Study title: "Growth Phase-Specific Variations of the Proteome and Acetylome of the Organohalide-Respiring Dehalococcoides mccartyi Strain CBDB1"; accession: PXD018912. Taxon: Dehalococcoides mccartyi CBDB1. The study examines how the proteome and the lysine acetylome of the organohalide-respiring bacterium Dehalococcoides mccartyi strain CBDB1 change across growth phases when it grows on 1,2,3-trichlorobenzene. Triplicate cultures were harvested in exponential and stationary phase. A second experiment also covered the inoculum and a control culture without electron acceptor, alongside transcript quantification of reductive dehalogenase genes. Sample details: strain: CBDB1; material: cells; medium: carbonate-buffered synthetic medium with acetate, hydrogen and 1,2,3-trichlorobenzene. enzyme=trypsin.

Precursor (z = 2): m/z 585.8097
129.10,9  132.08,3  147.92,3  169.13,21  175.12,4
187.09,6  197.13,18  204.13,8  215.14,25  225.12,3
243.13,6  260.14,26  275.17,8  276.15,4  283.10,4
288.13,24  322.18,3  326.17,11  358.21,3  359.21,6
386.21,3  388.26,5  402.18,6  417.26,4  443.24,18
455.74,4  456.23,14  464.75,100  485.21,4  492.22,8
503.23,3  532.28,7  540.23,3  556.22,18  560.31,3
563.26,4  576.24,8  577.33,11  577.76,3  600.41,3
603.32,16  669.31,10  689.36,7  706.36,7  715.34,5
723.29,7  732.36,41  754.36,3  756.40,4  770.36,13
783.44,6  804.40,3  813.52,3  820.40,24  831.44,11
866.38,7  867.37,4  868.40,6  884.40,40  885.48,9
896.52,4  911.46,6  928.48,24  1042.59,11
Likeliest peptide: ELPVEADAK[Carbamyl]R - probable
Modified residues: carbamylation on K9; Precursor error: +0.7 ppm; Explained intensity: 41%; Bonds covered: 7 of 9; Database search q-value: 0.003; Taxon: Dehalococcoides mccartyi; Order taken from the database: E1-L2, A8-K9
Peak assignments: 175.12 (y1), 215.14 (a2), 225.12 (b2-H2O), 243.13 (b2), 322.18 (b3-H2O), 326.17 (int PVE), 417.26 (y3), 455.74 (y8-H2O^2), 456.23 (y8-NH3^2), 464.75 (y8^2), 532.28 (y4), 603.32 (y5), 715.34 (y6-NH3), 732.36 (y6), 754.36 (b7), 831.44 (y7), 911.46 (y8-NH3), 928.48 (y8)